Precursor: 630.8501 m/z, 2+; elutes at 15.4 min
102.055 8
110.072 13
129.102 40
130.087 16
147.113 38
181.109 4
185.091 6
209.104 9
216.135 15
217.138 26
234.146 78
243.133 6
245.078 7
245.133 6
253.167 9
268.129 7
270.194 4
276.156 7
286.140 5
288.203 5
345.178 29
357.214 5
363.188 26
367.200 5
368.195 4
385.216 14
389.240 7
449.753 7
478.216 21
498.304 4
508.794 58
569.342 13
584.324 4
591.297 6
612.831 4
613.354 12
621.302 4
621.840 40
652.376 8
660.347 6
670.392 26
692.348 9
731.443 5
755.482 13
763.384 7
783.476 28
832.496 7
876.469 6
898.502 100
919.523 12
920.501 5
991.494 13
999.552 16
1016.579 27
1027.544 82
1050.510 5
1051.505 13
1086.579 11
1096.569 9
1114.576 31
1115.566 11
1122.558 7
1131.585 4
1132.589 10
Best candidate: LRDIATIDESK
Probability: 90%
Elemental formula: C53H93N15O20 | Calculated monoisotopic mass: 1259.6721 Da | Error: +10.7 ppm | Share of listed intensity explained: 71% | Backbone bonds with an ion: 9 of 10 | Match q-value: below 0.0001 | Protein: Methanogenesis marker protein 17 (MMP0656, Q6LZH2) | Species: Methanococcus maripaludis | Observed mass: 1259.686 Da | Stretches of unproven order: L1-R2
Peak assignments:
102.06: E immonium
129.10: y1-H2O+
130.09: y1-NH3+
147.11: y1+
216.14: y2-H2O+
234.15: y2+
245.08: internal-DE
253.17: b2-NH3+
270.19: b2+
345.18: y3-H2O+
363.19: y3+
368.20: b3-NH3+
385.22: b3+
449.75: b8++
478.22: y4+
498.30: b4+
569.34: b5+
591.30: y5+
621.84: parent-H2O++
652.38: b6-H2O+
670.39: b6+
692.35: y6+
755.48: a7+
763.38: y7+
783.48: b7+
876.47: y8+
898.50: b8+
991.49: y9+
999.55: a9+
1027.54: b9+
1086.58: a10+
1096.57: b10-H2O+
1114.58: b10+
Likely co-fragmented peptide: MIPSTVPPKYK (2+, m/z 630.86): b2+ 245.13, y6+ 731.44, y7+ 832.50, y8+ 919.52, y9+ 1016.58

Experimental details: The study's record names Nitratidesulfovibrio vulgaris str. Hildenborough and Methanococcus maripaludis S2. Sample details: treatment: monoculture; material: whole cells; medium: CCMA medium, anaerobic, 37 °C; time: stationary phase. The digestion used trypsin. Acquisition: HCD on Orbitrap Exploris 480.